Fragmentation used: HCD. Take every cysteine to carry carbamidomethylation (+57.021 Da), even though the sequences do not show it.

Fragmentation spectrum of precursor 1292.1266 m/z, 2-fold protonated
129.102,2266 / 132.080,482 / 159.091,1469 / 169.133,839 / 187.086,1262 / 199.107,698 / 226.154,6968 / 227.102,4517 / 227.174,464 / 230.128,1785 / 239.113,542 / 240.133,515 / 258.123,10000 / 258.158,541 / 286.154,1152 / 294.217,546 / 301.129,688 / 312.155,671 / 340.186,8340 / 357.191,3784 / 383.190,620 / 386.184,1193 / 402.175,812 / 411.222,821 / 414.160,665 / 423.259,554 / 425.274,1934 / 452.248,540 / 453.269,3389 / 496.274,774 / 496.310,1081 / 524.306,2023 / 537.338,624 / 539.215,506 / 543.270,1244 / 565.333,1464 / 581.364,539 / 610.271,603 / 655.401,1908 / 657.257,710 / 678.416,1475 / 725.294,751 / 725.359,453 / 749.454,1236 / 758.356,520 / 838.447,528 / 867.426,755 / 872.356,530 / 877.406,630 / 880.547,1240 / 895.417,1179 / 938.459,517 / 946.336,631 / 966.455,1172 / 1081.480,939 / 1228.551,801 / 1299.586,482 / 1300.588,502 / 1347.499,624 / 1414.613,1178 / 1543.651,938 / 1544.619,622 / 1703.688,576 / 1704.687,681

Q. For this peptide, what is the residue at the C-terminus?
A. L/I (leucine or isoleucine).

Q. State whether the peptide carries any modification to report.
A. None to report.

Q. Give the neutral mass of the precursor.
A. Take the m/z, subtract 1.00728, multiply what remains by 2, and you get 2582.239 Da.

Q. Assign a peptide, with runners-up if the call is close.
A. AWVWNTHADFADECPKPELLAI [very strong, 99%]

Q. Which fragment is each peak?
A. 159.091 [W immonium]; 230.128 [a(2)]; 258.123 [b(2)]; 340.186 [int. PEL]; 357.191 [b(3)]; 386.184 [int. CPK]; 402.175 [int. WNT]; 452.248 [int. PKPE]; 453.269 [int. PELL]; 524.306 [int. PELLA]; 543.270 [b(4)]; 565.333 [int. PKPEL]; 655.401 [y(6)]; 678.416 [int. PKPELL]; 758.356 [b(6)]; 867.426 [a(7)]; 877.406 [b(7)-H2O]; 880.547 [y(8)]; 895.417 [b(7)]; 938.459 [a(8)]; 966.455 [b(8)]; 1081.480 [b(9)]; 1228.551 [b(10)]; 1299.586 [b(11)]; 1300.588 [b(11) 13C]; 1414.613 [b(12)]; 1543.651 [b(13)]; 1703.688 [b(14)]; 1704.687 [b(14) 13C]

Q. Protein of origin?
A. Ran-specific GTPase-activating protein (RANBP1, P43487), residues 119 to 140.

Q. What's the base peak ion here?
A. Peak at m/z 258.123, assigned b(2): the first 2 residues (AW), charge 1+.

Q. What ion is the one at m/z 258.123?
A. At m/z 258.123: b(2), corresponding to the first 2 residues (AW), charge 1+.

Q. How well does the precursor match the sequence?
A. Theoretical m/z = 1292.1205, thus error = +4.7 ppm.